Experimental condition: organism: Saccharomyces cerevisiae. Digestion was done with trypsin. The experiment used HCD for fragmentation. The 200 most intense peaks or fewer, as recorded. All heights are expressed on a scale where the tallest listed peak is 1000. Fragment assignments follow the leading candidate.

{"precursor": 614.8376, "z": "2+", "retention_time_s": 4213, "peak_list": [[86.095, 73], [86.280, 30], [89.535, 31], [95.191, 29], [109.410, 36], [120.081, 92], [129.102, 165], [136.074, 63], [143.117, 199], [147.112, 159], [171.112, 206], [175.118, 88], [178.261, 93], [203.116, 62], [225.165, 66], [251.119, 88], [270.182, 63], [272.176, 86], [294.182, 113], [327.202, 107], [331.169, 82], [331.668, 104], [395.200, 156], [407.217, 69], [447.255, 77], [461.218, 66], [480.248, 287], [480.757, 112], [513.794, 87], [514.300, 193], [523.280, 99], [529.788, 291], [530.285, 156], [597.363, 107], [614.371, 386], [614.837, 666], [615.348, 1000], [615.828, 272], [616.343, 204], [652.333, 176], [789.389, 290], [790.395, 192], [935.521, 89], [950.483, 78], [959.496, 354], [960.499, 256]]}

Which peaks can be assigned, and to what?
147.112 y1, 294.182 y2, 523.280 y4, 652.333 y5, 789.389 y6, 395.200 y6^2, 959.496 y8, 480.248 y8^2, 529.788 y9^2, 171.112 b2, 270.182 b3, 327.202 b4, 129.102 y1-18, 143.117 a2, 614.837 p^2, 86.095 imm L/I, 120.081 imm F, 530.285 y9^2 isotope, 790.395 y6 isotope, 960.499 y8 isotope

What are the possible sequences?
GLVGLHETQFK
Est. probability: 99%

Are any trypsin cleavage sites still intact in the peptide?
Missed sites: 0.